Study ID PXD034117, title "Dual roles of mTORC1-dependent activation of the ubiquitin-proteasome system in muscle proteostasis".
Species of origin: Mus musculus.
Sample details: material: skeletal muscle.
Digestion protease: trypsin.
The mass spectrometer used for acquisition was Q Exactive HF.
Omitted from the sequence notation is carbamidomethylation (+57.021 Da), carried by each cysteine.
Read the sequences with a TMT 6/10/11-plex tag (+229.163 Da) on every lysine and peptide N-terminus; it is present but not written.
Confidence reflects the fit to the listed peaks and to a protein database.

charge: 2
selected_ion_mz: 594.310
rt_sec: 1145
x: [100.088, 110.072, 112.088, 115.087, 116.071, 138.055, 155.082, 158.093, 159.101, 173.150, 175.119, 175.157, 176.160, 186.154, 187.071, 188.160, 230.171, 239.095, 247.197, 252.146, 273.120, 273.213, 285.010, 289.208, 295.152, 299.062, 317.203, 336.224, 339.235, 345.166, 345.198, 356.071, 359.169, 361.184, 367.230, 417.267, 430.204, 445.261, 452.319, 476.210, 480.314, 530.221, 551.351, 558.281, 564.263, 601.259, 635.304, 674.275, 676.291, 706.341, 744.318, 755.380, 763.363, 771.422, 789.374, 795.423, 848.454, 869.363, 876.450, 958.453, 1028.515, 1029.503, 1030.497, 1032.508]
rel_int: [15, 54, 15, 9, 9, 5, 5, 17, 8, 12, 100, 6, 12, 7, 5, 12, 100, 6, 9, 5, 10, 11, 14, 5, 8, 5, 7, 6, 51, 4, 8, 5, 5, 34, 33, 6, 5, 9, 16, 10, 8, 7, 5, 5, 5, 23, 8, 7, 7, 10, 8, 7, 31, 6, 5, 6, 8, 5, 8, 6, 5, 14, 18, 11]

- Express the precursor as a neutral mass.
  It is 1186.605 Da, since (m/z − 1.00728) × 2 gives that value.

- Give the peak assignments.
  175.119  y1
317.203  b1
564.263  b3
635.304  b4
706.341  b5
763.363  b6
876.450  b7
158.093  y1-17
295.152  y2-17
289.208  a1
848.454  a7
110.072  imm H
112.088  imm R-17
230.171  tag ion

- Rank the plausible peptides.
  SCSAAGLHR
Reliability: 0.90
Also possible: nothing close

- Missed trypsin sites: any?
  Missed cleavages: none.

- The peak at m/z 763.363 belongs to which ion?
  m/z 763.363, ion b6, the first 6 residues (SCSAAG), charge 1+.